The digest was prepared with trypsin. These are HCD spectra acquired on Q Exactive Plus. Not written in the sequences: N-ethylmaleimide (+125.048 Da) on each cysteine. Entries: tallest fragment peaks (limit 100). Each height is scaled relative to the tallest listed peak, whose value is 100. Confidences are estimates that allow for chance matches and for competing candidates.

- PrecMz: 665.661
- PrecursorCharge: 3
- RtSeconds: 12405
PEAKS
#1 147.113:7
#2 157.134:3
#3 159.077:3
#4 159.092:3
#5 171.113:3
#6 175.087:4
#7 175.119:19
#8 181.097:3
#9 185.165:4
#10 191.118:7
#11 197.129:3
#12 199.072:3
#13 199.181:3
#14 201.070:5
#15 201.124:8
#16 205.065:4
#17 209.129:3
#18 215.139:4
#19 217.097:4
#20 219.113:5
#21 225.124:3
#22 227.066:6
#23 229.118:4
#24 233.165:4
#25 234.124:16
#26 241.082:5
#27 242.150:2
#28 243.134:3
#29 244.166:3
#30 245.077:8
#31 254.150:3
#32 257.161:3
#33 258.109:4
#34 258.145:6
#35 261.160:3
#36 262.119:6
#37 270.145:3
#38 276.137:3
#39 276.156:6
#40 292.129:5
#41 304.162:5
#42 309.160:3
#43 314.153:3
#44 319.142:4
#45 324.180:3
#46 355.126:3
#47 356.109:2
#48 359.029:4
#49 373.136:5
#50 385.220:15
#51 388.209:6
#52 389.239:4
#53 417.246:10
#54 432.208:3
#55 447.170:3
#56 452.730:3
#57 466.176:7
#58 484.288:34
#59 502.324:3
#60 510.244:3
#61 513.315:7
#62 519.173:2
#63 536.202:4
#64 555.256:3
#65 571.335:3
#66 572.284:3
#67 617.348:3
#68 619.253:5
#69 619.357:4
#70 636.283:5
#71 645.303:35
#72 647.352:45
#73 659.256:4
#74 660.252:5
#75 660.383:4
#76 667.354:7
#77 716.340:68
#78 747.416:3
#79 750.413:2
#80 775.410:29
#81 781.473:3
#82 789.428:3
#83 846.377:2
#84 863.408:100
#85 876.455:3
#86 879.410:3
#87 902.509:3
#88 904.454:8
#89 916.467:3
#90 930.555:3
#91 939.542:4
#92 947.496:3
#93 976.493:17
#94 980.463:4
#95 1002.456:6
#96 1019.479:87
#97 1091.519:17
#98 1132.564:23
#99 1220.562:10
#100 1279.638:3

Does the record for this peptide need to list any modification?
No reportable modification.

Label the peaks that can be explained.
y_1 +R = 175.119; y_2 +E = 304.162; y_3 +L = 417.246; y_3^2 = 209.129; y_4 +C = 645.303; y_5 +A = 716.340; y_6 +F = 863.408; y_6^2 = 432.208; y_7 +I = 976.493; y_8 +D = 1091.519; y_9 +E = 1220.562; b_3 +RLD = 385.220; b_4 +V = 484.288; b_5 +Y = 647.352; b_5^2 = 324.180; b_6 +Q = 775.410; b_6^2 = 388.209; b_7 +E = 904.454; b_7^2 = 452.730; b_8 +D = 1019.479; b_8^2 = 510.244; b_9 +I = 1132.564; b_10 +F = 1279.638; y_4-18^2 = 314.153; y_6-17 = 846.377; b_8-17 = 1002.456; a_5 = 619.357; a_6 = 747.416; a_7 = 876.455; internal FA-28 = 191.118; internal LD-28 = 201.124; internal LE-28 = 215.139; internal FA = 219.113; internal LE-18 = 225.124; internal ED-18 = 227.066; internal LD = 229.118; internal IF-28 = 233.165; internal LE = 243.134; internal ED = 245.077; internal QE = 258.109; internal IF = 261.160; internal YQ = 292.129; internal QED-18 = 355.126; internal QED = 373.136; internal FAC = 447.170; internal YQED = 536.202

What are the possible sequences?
1. RLDVYQEDIFACLER: confident, 99%

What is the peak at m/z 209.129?
The ion observed at m/z 209.129 is y_3^2. It represents the last 3 residues (LER), charge 2+.

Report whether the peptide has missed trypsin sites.
1: after R1.

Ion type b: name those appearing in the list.
b3, b4, b5, b6, b7, b8, b9 and b10.